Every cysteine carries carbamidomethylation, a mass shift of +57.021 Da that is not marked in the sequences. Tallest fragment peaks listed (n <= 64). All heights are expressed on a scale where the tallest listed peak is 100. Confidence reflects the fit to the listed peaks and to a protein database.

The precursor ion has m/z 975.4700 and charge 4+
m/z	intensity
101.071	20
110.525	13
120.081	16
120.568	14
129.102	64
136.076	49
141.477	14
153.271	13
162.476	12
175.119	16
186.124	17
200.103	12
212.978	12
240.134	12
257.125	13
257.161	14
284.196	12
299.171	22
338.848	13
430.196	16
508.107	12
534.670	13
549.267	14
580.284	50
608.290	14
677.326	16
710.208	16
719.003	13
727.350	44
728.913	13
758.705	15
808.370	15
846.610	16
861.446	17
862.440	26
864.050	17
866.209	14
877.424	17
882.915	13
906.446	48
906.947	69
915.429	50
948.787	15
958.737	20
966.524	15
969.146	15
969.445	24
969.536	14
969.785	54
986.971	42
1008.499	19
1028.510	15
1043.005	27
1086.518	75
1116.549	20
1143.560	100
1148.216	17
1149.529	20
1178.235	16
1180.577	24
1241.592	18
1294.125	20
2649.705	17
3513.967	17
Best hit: AGKYEQAIQCYTEAISLCPTEKNVDLSTFYQNR selected as M+1, 90%
Mods: only the fixed ones
Elemental formula: C169H261N45O57S2
Calculated mass: 3896.8349 Da
Explained intensity: 47%
Bonds covered: 14 of 32
Protein: Mitochondrial import receptor subunit TOM70 (TOMM70, O94826)
Protein positions: 127-159
Annotated peaks:
a2+ 101.071
b3-H2O++ 120.081
Y immonium 136.076
y1+ 175.119
internal GK 186.124
internal QA 200.103
b3-NH3+ 240.134
b3+ 257.161
b5+ 549.267
y4+ 580.284
b6+ 677.326
y5+ 727.350
b8+ 861.446
y15++ 906.446
y15++ iso1 906.947
y7+ 915.429
y8+ 1028.510
y17++ 1043.005
y18++ 1086.518
y9+ 1143.560
b10+ 1149.529

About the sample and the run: organism=Homo sapiens. The sample: strain: K562; material: nuclear fraction; extract: total protein; method: nanoLC-MS/MS Q Exactive Plus, data-dependent; fraction: unfractionated. Proteolysis: trypsin. For these spectra the fragmentation method was HCD.